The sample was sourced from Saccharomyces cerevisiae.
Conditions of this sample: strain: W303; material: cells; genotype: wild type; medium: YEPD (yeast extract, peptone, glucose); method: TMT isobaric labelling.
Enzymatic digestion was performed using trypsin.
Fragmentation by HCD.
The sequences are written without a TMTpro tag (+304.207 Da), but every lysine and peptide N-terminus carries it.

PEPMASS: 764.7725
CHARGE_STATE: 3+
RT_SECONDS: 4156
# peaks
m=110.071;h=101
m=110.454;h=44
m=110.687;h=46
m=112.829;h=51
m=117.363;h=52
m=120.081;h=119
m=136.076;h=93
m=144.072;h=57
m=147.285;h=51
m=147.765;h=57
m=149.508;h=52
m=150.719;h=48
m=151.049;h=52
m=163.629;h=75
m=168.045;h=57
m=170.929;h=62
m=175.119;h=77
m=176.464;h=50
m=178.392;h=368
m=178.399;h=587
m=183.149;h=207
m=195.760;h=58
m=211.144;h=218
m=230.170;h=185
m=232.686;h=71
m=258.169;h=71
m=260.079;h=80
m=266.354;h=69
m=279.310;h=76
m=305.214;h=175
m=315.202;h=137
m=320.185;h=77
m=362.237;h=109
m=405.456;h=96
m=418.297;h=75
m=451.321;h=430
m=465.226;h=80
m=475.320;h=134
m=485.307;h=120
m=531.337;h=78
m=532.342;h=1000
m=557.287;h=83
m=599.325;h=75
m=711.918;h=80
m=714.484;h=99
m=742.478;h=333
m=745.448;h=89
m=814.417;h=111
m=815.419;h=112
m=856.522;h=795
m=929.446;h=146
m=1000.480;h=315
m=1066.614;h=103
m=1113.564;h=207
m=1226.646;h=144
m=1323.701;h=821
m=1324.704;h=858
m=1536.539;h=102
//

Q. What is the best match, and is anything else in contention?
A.
1. GLGPINIPLLADTNHSLSR | 99%

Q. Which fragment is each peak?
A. 175.119 (y1); 599.325 (y5); 814.417 (y7); 929.446 (y8); 465.226 (y8(2+)); 1000.480 (y9); 1113.564 (y10); 557.287 (y10(2+)); 1226.646 (y11); 1323.701 (y12); 362.237 (b1); 475.320 (b2); 532.342 (b3); 742.478 (b5); 856.522 (b6); 714.484 (a5); 183.149 (internal-PI-CO); 211.144 (internal-PI); 110.071 (Imm-H); 305.214 (cleaved tag); 815.419 (y7+i); 1324.704 (y12+i)

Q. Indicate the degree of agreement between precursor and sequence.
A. theoretical_mz=764.7713; error=+1.5 ppm.

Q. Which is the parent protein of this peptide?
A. Peroxiredoxin TSA1 (TSA1, P34760), residues 92 to 110.